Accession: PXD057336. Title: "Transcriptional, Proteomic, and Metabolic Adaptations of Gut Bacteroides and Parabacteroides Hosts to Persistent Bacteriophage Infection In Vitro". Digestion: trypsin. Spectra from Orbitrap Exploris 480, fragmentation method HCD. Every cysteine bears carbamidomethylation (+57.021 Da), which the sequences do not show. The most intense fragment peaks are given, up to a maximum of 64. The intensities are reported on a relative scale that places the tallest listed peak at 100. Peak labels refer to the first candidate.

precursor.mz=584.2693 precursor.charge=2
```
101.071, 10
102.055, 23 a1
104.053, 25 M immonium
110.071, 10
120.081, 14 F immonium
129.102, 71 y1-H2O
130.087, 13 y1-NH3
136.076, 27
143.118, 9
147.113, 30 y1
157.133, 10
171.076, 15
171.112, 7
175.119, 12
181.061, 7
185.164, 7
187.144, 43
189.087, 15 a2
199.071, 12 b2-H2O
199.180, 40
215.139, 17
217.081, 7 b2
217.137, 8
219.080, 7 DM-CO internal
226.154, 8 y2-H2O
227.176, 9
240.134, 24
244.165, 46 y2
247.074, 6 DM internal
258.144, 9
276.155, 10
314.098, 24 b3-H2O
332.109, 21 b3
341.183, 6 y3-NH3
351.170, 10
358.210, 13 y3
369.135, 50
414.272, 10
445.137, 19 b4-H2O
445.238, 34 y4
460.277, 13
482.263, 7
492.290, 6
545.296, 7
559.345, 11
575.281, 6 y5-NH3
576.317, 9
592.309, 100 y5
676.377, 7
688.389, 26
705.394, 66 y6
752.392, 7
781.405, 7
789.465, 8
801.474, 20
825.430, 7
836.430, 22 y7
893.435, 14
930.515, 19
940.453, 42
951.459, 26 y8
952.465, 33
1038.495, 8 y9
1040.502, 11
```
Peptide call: ESDMLFSNPK (0.99)
Modifications: none; Elemental formula: C50H78N12O18S; Bond coverage: 9 of 9; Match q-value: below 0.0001; Order taken from the database: none